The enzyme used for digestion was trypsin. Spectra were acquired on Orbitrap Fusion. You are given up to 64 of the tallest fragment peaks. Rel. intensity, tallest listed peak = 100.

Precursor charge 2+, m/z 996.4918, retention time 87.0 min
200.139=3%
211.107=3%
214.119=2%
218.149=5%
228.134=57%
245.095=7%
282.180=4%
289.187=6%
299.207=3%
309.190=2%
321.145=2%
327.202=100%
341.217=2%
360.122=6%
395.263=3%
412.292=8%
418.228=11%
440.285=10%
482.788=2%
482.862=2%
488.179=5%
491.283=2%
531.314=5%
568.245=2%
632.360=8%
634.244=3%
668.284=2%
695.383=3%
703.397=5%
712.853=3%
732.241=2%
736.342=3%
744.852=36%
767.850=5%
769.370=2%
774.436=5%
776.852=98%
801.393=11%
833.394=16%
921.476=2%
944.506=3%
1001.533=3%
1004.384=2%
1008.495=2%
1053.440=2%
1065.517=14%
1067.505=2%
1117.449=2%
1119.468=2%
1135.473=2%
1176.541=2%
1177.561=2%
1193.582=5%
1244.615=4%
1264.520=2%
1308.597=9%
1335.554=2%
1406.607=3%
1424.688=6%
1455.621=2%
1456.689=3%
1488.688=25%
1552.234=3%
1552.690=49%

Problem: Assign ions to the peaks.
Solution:
m/z 218.15: y(2) +AK
m/z 289.19: y(3) +A
m/z 418.23: y(4) +E
m/z 531.31: y(5) +I
m/z 632.36: y(6) +T
m/z 703.40: y(7) +A
m/z 774.44: y(8) +A
m/z 921.48: y(9) +M(ox)
m/z 1008.50: y(10) +S
m/z 1065.52: y(11) +G
m/z 1193.58: y(12) +Q
m/z 1308.60: y(13) +D
m/z 1552.69: y(15) +PM(ox)
m/z 776.85: y(15)++
m/z 833.39: y(16)++ +L
m/z 228.13: b(2) +LN
m/z 327.20: b(3) +V
m/z 440.29: b(4) +L
m/z 944.51: y(10)-CH4SO
m/z 1244.62: y(13)-CH4SO
m/z 1488.69: y(15)-CH4SO
m/z 744.85: y(15)-CH4SO++
m/z 767.85: y(15)-H2O++
m/z 801.39: y(16)-CH4SO++
m/z 211.11: b(2)-NH3
m/z 309.19: b(3)-H2O
m/z 200.14: a(2)
m/z 299.21: a(3)
m/z 412.29: a(4)
m/z 214.12: int NV
m/z 245.10: int PM(ox)
m/z 360.12: int PM(ox)D
m/z 488.18: int PM(ox)DQ

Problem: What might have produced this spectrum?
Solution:
* LNVLPM(ox)DQGSM(ox)AATIEAAK (0.99)

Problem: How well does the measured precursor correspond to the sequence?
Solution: The expected m/z is 996.4925, making the error -0.7 ppm.

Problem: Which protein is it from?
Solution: Uroporphyrinogen decarboxylase (ABID13_002836, A0A3E2VSA2, Enterocloster citroniae), residues 103 to 121; number of other genes with the same peptide: 1.

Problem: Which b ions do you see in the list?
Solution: b2, b3 and b4.

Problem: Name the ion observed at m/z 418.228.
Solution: Assignment for m/z 418.228: y(4), i.e. the last 4 residues (EAAK), charge 1+.